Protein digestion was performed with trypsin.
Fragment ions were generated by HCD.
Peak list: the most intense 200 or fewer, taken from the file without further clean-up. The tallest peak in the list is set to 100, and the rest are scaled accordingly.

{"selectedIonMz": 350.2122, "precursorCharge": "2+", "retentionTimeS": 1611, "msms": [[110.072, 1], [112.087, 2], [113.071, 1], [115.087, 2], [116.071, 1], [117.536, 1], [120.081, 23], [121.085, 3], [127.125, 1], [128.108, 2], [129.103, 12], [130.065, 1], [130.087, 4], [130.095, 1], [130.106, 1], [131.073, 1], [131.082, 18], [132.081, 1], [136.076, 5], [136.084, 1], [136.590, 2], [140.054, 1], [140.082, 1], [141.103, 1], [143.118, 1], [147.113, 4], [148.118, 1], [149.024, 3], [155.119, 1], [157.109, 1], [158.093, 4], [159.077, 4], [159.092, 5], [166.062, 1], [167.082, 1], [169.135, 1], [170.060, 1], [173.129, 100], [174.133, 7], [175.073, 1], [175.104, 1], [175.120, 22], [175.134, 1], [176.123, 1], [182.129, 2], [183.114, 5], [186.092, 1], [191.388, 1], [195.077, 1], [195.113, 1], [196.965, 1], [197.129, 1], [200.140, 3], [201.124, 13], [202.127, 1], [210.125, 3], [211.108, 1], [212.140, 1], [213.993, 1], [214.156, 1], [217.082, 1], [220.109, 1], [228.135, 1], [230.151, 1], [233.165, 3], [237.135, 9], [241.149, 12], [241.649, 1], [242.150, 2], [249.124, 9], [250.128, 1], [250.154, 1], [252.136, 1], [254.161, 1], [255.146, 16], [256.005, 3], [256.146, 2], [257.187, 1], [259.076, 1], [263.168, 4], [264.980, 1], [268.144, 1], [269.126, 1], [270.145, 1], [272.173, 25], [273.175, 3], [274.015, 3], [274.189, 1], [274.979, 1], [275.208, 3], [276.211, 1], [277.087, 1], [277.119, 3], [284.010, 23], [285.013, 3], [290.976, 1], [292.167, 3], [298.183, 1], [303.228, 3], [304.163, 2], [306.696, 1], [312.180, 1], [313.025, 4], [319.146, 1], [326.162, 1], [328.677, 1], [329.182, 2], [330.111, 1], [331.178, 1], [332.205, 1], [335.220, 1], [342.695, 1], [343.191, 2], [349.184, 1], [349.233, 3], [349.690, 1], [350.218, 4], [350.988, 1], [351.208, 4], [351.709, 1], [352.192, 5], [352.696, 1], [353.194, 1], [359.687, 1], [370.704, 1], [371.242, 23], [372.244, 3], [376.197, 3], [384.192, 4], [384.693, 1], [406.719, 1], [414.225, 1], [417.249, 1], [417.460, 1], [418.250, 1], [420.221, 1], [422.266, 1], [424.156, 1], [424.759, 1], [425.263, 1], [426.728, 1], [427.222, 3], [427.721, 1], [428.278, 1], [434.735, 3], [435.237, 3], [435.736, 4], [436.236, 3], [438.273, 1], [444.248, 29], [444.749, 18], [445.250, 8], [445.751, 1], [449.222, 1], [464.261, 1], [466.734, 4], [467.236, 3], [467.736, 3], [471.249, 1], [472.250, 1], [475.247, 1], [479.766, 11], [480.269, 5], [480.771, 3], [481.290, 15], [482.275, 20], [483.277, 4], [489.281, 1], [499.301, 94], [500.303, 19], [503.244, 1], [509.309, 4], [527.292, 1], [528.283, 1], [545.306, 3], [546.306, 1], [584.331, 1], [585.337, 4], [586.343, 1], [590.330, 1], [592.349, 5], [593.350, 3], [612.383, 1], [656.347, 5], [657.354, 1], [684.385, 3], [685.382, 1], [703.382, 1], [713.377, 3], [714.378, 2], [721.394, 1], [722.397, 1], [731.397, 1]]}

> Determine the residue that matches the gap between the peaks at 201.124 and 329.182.
gap=128.058; residue=glutamine (Q); residue mass=128.059

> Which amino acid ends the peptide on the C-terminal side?
The residue is arginine (R).

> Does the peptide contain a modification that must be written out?
No, nothing to report.

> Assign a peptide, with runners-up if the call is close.
SLQVPR, 0.98

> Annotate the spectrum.
y1: 175.120
y2: 272.173
y3: 371.242
y4: 499.301
y4^2+: 250.154
y5: 612.383
y5^2+: 306.696
b2: 201.124
b3: 329.182
y1-H2O: 157.109
y1-NH3: 158.093
y2-H2O: 254.161
y2-NH3: 255.146
y4-H2O: 481.290
y4-NH3: 482.275
y5-NH3^2+: 298.183
b2-H2O: 183.114
a2: 173.129
internal VP-CO: 169.135
internal VP: 197.129
internal QV-CO: 200.140
internal LQ-CO: 214.156
internal QV: 228.135
internal LQ: 242.150
internal LQVP: 438.273
immonium R-NH3: 112.087
a2 isotope: 174.133
y1 isotope: 176.123
b2 isotope: 202.127
y2-NH3 isotope: 256.146
y2 isotope: 273.175
y3 isotope: 372.244
y4-NH3 isotope: 483.277
y4 isotope: 500.303

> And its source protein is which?
Ubiquitin-like modifier-activating enzyme 5 (UBA5, Q9GZZ9), residues 24 to 29 (shared; other genes: 1).

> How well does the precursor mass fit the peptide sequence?
The calculated value is m/z 350.2110, and the resulting error is +3.3 ppm.

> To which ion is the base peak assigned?
Identity of m/z 173.129: a2 - the first 2 residues (SL), charge 1+, minus CO.

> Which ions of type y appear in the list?
y1, y2, y3, y4 and y5.